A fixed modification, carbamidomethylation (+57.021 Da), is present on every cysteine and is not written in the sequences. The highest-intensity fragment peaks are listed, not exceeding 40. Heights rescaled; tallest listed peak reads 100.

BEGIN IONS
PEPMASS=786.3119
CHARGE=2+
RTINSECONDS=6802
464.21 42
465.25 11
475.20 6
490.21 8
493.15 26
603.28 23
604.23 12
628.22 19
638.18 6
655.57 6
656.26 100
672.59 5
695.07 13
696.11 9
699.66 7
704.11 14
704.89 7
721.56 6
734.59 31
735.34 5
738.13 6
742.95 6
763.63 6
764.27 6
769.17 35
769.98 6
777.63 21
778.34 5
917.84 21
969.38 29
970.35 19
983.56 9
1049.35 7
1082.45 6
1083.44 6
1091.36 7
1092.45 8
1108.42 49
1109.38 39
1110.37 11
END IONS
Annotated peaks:
* 1108.42 = b(9)
* 464.21 = y(4)
* 1109.38 = b(9) 13C
* 969.38 = y(8)
* 603.28 = b(5)
* 777.63 = p-18(2+)
* 970.35 = y(8) 13C
* 604.23 = b(5) 13C
* 465.25 = y(4) 13C
* 490.21 = b(4)
* 1091.36 = b(9)-17
* 1082.45 = y(9)
Possible sequences:
1. DGMWIDM(ox)NEPSNF | fairly confident, 90%
Mods: oxidation on M7 | Formula: C67H94N16O24S2 | Precursor error: +1.5 ppm | Matched intensity: 41% | Cleavages seen: 3 of 12 | From protein: Lysosomal alpha-glucosidase (GAA, P10253) | Protein's organism: Homo sapiens

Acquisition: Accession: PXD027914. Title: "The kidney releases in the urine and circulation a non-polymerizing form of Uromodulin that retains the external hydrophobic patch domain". Origin (species): Homo sapiens. Sample details: method: Orbitrap Fusion Lumos, chymotrypsin digest, CID. The peptides come from proteins digested with chymotrypsin. The technique used to fragment the peptides was CID. Fragment m/z values are accurate only to about 0.5.